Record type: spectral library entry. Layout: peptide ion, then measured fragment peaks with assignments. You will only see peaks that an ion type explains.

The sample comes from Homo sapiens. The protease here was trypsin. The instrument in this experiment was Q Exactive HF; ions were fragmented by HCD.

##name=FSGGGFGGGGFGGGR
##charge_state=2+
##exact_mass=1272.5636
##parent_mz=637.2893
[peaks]
158.092 <5>(y1-NH3) 175.119 <18>(y1)
207.112 <23>(a2) 217.097 <10>(b2-H2O)
235.107 <7>(b2) 259.104 <8>(internal SGGG)
274.118 <8>(b3-H2O) 346.183 <11>(y4)
378.177 <11>(a5) 388.161 <5>(b5-H2O)
406.170 <5>(b5) 550.271 <8>(y6)
607.293 <16>(y7) 664.315 <33>(y8)
721.337 <100>(y9) 868.405 <23>(y10)
925.424 <19>(y11) 982.446 <14>(y12)
1039.469 <38>(y13) 1126.497 <17>(y14)
Chance of being right: 0.99

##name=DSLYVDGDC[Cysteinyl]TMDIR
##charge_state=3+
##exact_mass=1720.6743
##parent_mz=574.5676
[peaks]
158.093 <11>(y1-NH3) 173.128 <63>(internal SL-CO)
175.071 <27>(a2) 175.119 <69>(y1)
185.055 <10>(b2-H2O) 201.123 <24>(internal SL)
203.066 <18>(b2) 249.159 <30>(internal LY-CO)
277.155 <12>(internal LY) 288.203 <100>(y2)
298.140 <22>(b3-H2O) 403.230 <16>(y3)
534.271 <10>(y4) 635.312 <18>(y5)
857.334 <23>(y6) 1029.381 <32>(y8)
1144.401 <43>(y9)
Chance of being right: 0.90

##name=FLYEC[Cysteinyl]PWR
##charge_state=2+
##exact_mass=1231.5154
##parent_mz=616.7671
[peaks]
158.092 <7>(y1-NH3) 159.092 <12>(immonium W)
175.119 <36>(y1) 233.165 <89>(a2)
256.145 <6>(internal PW-CO) 261.160 <24>(b2)
265.118 <16>(internal YE-CO) 284.139 <8>(internal PW)
293.113 <9>(internal YE) 344.172 <4>(y2-NH3)
441.225 <21>(y3-NH3) 458.251 <29>(y3)
663.237 <5>(y4-NH3) 680.265 <50>(y4)
791.295 <5>(y5-H2O) 809.308 <44>(y5)
955.344 <4>(y6-NH3) 972.371 <100>(y6)
1085.454 <11>(y7)
Chance of being right: 0.90

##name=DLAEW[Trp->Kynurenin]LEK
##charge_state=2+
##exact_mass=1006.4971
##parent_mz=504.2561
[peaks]
147.113 <5>(y1) 201.123 <100>(a2)
211.108 <1>(b2-H2O) 229.118 <15>(b2)
243.134 <2>(internal LE) 258.144 <9>(y2-H2O)
276.153 <7>(y2) 300.155 <2>(b3)
302.113 <5>(internal EW[Trp->Kynurenin]-H2O) 304.165 <2>(internal W[Trp->Kynurenin]L)
320.123 <4>(internal EW[Trp->Kynurenin]) 373.151 <1>(internal AEW[Trp->Kynurenin]-H2O)
389.239 <8>(y3) 391.160 <11>(internal AEW[Trp->Kynurenin])
415.195 <2>(internal EW[Trp->Kynurenin]L-H2O) 433.207 <4>(internal EW[Trp->Kynurenin]L)
562.288 <5>(y4-NH3) 579.314 <6>(y4)
690.346 <3>(y5-H2O) 708.356 <7>(y5)
761.386 <2>(y6-H2O) 779.393 <21>(y6)
Chance of being right: 0.90

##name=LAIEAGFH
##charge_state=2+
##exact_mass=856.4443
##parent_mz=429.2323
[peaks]
156.076 <100>(y1) 157.134 <38>(a2)
185.128 <23>(b2) 215.139 <8>(internal IE-CO)
243.135 <6>(internal IE) 258.107 <5>(internal EAG)
303.143 <16>(y2) 360.167 <14>(y3)
431.202 <23>(y4) 542.235 <15>(y5-H2O)
560.246 <17>(y5) 673.330 <8>(y6)
744.364 <6>(y7)
Chance of being right: 0.90